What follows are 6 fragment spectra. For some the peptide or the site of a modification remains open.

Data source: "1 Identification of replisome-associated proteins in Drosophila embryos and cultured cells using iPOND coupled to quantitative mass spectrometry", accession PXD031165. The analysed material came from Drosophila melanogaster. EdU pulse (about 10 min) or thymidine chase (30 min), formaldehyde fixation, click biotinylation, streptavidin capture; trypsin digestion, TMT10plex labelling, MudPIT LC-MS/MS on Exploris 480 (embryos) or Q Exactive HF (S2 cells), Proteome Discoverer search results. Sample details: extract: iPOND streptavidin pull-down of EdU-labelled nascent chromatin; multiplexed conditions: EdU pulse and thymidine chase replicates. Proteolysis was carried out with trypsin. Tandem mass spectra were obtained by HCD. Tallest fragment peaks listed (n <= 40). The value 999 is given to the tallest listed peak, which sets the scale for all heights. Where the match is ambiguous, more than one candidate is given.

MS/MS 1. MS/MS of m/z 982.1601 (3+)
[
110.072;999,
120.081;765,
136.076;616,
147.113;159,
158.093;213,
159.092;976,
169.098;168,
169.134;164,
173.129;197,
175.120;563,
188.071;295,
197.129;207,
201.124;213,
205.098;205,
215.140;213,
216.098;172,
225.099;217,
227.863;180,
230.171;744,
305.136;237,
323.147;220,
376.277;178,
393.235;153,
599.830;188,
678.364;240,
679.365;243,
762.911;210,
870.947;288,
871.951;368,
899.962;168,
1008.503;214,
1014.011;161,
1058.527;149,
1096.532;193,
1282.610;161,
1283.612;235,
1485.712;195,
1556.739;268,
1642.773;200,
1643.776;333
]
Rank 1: (+229.16)-EGWPQPEDYQPTNIDVTWRPER selected as M+2 [0.40] or (+229.16)-LHGRSDSTTDELSSVSASNRAHMVR selected as M+2 [0.20]
Different peptides fit this precursor.
Annotated peaks under the best match:
Y immonium 136.076
y1-17 158.093
W immonium 159.092
y1 175.120
cleaved tag 230.171
y8 1058.527
y21-18(2+) 1283.612
b11 1556.739

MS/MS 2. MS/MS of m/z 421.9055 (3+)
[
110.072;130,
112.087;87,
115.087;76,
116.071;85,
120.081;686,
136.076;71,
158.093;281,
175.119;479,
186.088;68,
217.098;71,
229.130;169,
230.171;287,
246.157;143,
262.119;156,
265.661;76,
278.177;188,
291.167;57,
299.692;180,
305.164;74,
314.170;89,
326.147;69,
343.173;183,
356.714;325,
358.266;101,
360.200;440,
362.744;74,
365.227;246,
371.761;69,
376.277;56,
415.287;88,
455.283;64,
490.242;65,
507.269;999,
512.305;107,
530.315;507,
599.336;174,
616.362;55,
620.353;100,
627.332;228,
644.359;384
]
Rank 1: (+229.16)-KGDNIFNAR [0.55] or K(+229.16)GDNIFNAR [0.45]
Localization is not certain.
Annotated peaks under the best match:
R-17 immonium 112.087
F immonium 120.081
y1-17 158.093
y1 175.119
int(NA) 186.088
y2-17 229.130
cleaved tag 230.171
y2 246.157
int(FN) 262.119
b3(2+) 265.661
b4-17(2+) 314.170
y3-17 343.173
b1 358.266
y3 360.200
b2 415.287
y4-17 490.242
y4 507.269
b3-18 512.305
b3 530.315
a4 616.362
y5 620.353
b4-17 627.332
b4 644.359

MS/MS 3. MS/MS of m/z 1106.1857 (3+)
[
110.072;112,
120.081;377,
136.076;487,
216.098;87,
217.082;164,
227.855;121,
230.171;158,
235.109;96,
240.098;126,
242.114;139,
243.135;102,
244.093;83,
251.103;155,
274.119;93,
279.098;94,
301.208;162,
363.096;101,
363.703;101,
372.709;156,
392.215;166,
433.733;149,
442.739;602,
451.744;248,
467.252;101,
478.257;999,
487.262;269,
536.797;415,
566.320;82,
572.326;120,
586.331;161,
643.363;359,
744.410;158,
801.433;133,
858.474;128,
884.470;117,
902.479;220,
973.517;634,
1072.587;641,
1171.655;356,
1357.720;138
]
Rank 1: (+229.16)-APSSATGTAVVGEFSGLVSYFSSQQDDYDT selected as M+1 [0.90]
Intensity explained: 52%; Backbone bonds with an ion: 10 of 29; Residues whose order the peaks leave open: P2-S4, G12-E13, F14-T30
Annotated peaks:
F immonium 120.081
Y immonium 136.076
int(SQ) 216.098
y2-18 217.082
cleaved tag 230.171
int(FS) 235.109
int(QD) 244.093
int(SY) 251.103
int(DY) 279.098
b1 301.208
b4 572.326
b5 643.363
b6 744.410
b7 801.433
b8-18 884.470
b8 902.479
b9 973.517
b10 1072.587
b11 1171.655
b13 1357.720

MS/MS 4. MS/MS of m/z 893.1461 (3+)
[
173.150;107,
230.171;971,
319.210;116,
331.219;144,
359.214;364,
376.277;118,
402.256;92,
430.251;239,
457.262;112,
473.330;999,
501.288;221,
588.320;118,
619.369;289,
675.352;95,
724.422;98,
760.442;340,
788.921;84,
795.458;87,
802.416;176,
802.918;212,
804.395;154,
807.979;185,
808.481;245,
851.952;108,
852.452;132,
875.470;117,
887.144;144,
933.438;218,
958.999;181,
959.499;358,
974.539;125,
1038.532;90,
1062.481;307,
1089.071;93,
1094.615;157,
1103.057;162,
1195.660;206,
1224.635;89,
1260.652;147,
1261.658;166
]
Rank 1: (+229.16)-EAASSEEEPSK(+229.16)VVDSAEPK(+229.16) selected as M+1 [0.99]
Intensity explained: 76%; Backbone bonds with an ion: 14 of 18; Residues whose order the peaks leave open: P9-K11, S15-E17
Annotated peaks:
cleaved tag 230.171
a1 331.219
b1 359.214
y1 376.277
a2 402.256
b2 430.251
y2 473.330
b3 501.288
b4 588.320
b5 675.352
y5 760.442
b11(2+) 802.416
b11(2+) isotope 802.918
b6 804.395
y11(2+) 807.979
y11(2+) isotope 808.481
b12(2+) 851.952
b12(2+) isotope 852.452
y6 875.470
p-17(3+) 887.144
b7 933.438
b14(2+) 958.999
b14(2+) isotope 959.499
y7 974.539
b8 1062.481

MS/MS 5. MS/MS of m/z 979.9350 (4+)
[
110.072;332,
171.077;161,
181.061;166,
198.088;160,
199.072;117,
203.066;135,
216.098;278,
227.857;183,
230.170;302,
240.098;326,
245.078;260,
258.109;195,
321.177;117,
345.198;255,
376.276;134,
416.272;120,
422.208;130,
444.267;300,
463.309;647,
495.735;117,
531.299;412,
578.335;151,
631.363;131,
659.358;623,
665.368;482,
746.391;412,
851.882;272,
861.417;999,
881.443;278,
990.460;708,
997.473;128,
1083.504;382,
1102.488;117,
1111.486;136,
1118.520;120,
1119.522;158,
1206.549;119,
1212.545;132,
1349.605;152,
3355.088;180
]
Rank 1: (+229.16)-DVSQSDEQSSSTNTTTTTDHTNHESDTDSDSK(+229.16) selected as M+1 [0.90] or (+229.16)-DVSQSDEQSSSTNTTTTTDHTN(+0.98)HESDTDSDSK(+229.16) [0.05]
A deamidated peptide is hard to tell from a heavier isotope of the unmodified one.
Intensity explained: 82%; Backbone bonds with an ion: 16 of 31; Residues whose order the peaks leave open: S9-N22, S25-D26, T27-D28
Annotated peaks under the best match:
H immonium 110.072
int(SQ-18) 198.088
int(SD) 203.066
int(SQ) 216.098
cleaved tag 230.170
int(EQ-18) 240.098
int(DE) 245.078
int(EQ) 258.109
b1 345.198
y1 376.276
a2 416.272
b2 444.267
y2 463.309
b3 531.299
y3 578.335
a4 631.363
b4 659.358
y4 665.368
b5 746.391
b6 861.417
y6 881.443
b7 990.460
y8 1083.504
b8 1118.520
b8 isotope 1119.522
y9 1212.545
y10 1349.605

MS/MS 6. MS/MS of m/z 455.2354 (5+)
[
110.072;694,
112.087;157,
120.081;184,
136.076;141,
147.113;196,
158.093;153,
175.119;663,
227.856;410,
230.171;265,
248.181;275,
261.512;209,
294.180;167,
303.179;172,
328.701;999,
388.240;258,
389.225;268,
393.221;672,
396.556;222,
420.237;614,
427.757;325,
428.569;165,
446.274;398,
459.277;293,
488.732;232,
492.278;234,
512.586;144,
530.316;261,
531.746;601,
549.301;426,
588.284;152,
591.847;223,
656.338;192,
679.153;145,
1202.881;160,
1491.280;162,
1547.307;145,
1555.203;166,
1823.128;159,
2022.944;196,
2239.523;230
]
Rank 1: AGRK(+229.16)PDENLSEEEREQR [0.90]
Intensity explained: 27%; Backbone bonds with an ion: 6 of 16; Residues whose order the peaks leave open: A1-D6, S10-E15
Annotated peaks:
R-17 immonium 112.087
y1-17 158.093
y1 175.119
cleaved tag 230.171
y2 303.179
b6(2+) 427.757
b7(2+) 492.278
y8(2+) 531.746
b8(2+) 549.301
y9(2+) 588.284